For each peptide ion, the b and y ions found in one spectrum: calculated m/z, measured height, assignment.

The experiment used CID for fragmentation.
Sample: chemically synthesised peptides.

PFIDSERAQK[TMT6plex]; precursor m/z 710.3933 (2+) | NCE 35
245.128;5 <b2>
358.213;2 <b3>
376.276;12 <y1>
430.761;2 <y5 2+>
473.239;9 <b4>
474.277;100 <y6 2+>
504.334;9 <y2>
531.791;6 <y7 2+>
560.271;1 <b5>
575.371;17 <y3>
588.333;8 <y8 2+>
661.867;8 <y9 2+>
689.314;21 <b6>
731.473;8 <y4>
845.415;6 <b7>
916.452;2 <b8>
947.547;6 <y6>
1044.511;7 <b9>
1062.574;10 <y7>
1175.658;3 <y8>

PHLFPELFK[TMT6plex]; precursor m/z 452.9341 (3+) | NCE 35
235.119;4 <b2>
262.176;68 <y2 2+>
296.666;2 <b5 2+>
318.718;37 <y3 2+>
348.203;5 <b3>
361.187;15 <b6 2+>
376.276;87 <y1>
417.729;94 <b7 2+>
431.765;24 <y5 2+>
491.263;43 <b8 2+>
495.271;16 <b4>
505.300;9 <y6 2+>
523.344;100 <y2>
561.842;1 <y7 2+>
636.428;8 <y3>
721.367;39 <b6>
834.451;38 <b7>

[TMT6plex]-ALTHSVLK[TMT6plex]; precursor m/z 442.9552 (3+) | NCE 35
326.703;43 <b4 2+>
338.234;1 <y4 2+>
370.219;84 <b5 2+>
376.276;39 <y1>
406.763;6 <y5 2+>
414.291;3 <b2>
419.753;25 <b6 2+>
476.295;15 <b7 2+>
489.360;100 <y2>
515.339;19 <b3>
588.428;31 <y3>
652.398;9 <b4>
675.460;32 <y4>

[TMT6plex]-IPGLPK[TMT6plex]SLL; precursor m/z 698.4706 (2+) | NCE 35
343.254;37 <b1>
497.328;1 <b3>
527.347;15 <y8 2+>
532.865;3 <b6 2+>
576.381;5 <b7 2+>
610.413;6 <b4>
632.923;12 <b8 2+>
786.529;16 <y5>
899.613;1 <y6>
956.634;2 <y7>
1053.687;100 <y8>

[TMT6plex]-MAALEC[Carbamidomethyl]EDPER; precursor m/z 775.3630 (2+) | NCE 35
361.211;4 <b1>
401.214;67 <y3>
432.248;5 <b2>
503.285;5 <b3>
516.241;5 <y4>
595.261;1 <y10 2+>
616.369;5 <b4>
645.284;2 <y5>
745.412;17 <b5>
805.315;8 <y6>
905.442;2 <b6>
934.357;3 <y7>
1034.485;11 <b7>
1047.441;4 <y8>
1118.478;4 <y9>
1149.512;100 <b8>
1189.515;6 <y10>
1375.607;4 <b10>

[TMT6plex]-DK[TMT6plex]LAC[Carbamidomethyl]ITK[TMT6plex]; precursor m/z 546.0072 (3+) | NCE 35
188.642;3 <y1 2+>
239.165;3 <y2 2+>
345.197;33 <b1>
351.731;15 <b2 2+>
375.723;3 <y4 2+>
376.276;90 <y1>
408.273;29 <b3 2+>
411.241;7 <y5 2+>
443.792;41 <b4 2+>
467.783;10 <y6 2+>
477.323;47 <y2>
523.807;100 <b5 2+>
580.349;28 <b6 2+>
590.407;33 <y3>
630.873;9 <b7 2+>
646.412;61 <y7 2+>
702.455;8 <b2>
750.438;32 <y4>
815.539;7 <b3>
821.475;19 <y5>
886.576;8 <b4>
934.559;33 <y6>
1159.691;3 <b6>

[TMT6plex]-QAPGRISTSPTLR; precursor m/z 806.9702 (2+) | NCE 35
288.203;6 <y2>
358.229;68 <b1>
426.766;6 <b6 2+>
429.266;65 <b2>
470.282;6 <b7 2+>
486.303;29 <y4>
520.806;6 <b8 2+>
544.315;3 <y10 2+>
564.322;6 <b9 2+>
573.336;21 <y5>
583.340;6 <b4>
592.841;38 <y11 2+>
612.849;6 <b10 2+>
628.359;35 <y12 2+>
663.372;47 <b11 2+>
674.383;21 <y6>
719.914;94 <b12 2+>
739.441;32 <b5>
761.415;35 <y7>
852.525;9 <b6>
874.499;41 <y8>
939.557;6 <b7>
1030.600;3 <y9>
1040.605;12 <b8>
1127.637;29 <b9>
1184.675;18 <y11>
1255.712;9 <y12>
1325.737;15 <b11>
1438.822;100 <b12>

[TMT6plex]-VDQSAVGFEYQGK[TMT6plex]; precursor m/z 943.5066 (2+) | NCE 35
329.239;10 <b1>
376.276;9 <y1>
433.297;24 <y2>
444.266;76 <b2>
561.356;14 <y3>
572.324;17 <b3>
659.356;24 <b4>
724.419;48 <y4>
730.393;56 <b5>
829.462;65 <b6>
853.462;25 <y5>
886.483;21 <b7>
1000.530;16 <y6>
1033.552;17 <b8>
1057.552;100 <y7>
1156.620;36 <y8>
1162.594;33 <b9>
1227.657;22 <y9>
1314.689;26 <y10>
1325.657;12 <b10>
1442.748;48 <y11>
1453.716;17 <b11>
1510.738;7 <b12>
1557.775;25 <y12>

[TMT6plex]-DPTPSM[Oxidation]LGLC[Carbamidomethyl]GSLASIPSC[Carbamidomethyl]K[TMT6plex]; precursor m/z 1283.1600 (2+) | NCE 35
376.276;3 <y1>
536.306;5 <y2>
543.298;7 <b3>
623.338;3 <y3>
624.845;1 <y10 2+>
720.391;100 <y4>
727.382;3 <b5>
833.475;10 <y5>
874.418;3 <b6>
920.507;17 <y6>
987.502;4 <b7>
991.544;12 <y7>
1012.015;4 <y17 2+>
1044.523;2 <b8>
1104.628;5 <y8>
1111.065;9 <y19 2+>
1157.607;6 <b9>
1191.661;3 <y9>
1248.682;8 <y10>
1317.638;2 <b10>
1374.660;2 <b11>
1408.713;8 <y11>
1461.692;2 <b12>
1521.797;2 <y12>
1574.776;4 <b13>
1578.818;7 <y13>
1645.813;6 <b14>
1691.902;3 <y14>
1732.845;5 <b15>
1845.929;12 <b16>

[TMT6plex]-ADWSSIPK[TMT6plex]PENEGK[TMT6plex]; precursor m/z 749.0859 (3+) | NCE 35
301.207;5 <b1>
376.276;2 <y1>
416.234;38 <b2>
433.297;16 <y2>
451.743;2 <y6 2+>
562.340;5 <y3>
602.314;7 <b3>
630.372;3 <y7 2+>
672.390;83 <b8 2+>
676.383;17 <y4>
678.898;100 <y8 2+>
689.346;7 <b4>
720.916;1 <b9 2+>
735.440;7 <y9 2+>
776.378;21 <b5>
778.956;6 <y10 2+>
785.438;19 <b10 2+>
805.425;2 <y5>
822.472;17 <y11 2+>
842.459;5 <b11 2+>
889.462;31 <b6>
902.478;56 <y6>
906.980;14 <b12 2+>
915.512;30 <y12 2+>
935.491;3 <b13 2+>
973.025;8 <y13 2+>
1259.736;1 <y7>
1343.772;2 <b8>
1356.789;13 <y8>

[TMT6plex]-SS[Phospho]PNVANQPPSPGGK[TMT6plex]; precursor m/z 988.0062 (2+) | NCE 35
317.202;1 <b1>
376.276;20 <y1>
433.297;3 <y2>
484.201;12 <b2>
490.319;4 <y3>
498.787;1 <y8 2+>
555.809;1 <y9 2+>
587.371;34 <y4>
591.327;1 <y10 2+>
674.403;8 <y5>
695.296;5 <b4>
697.883;2 <y12 2+>
746.409;2 <y13 2+>
771.456;13 <y6>
794.365;15 <b5>
829.909;2 <y14 2+>
865.402;13 <b6>
868.509;100 <y7>
979.445;19 <b7>
996.568;3 <y8>
1107.503;53 <b8>
1110.610;11 <y9>
1181.648;10 <y10>
1204.556;2 <b9>
1280.716;3 <y11>
1388.641;2 <b11>
1491.812;21 <y13>
1599.737;1 <b14>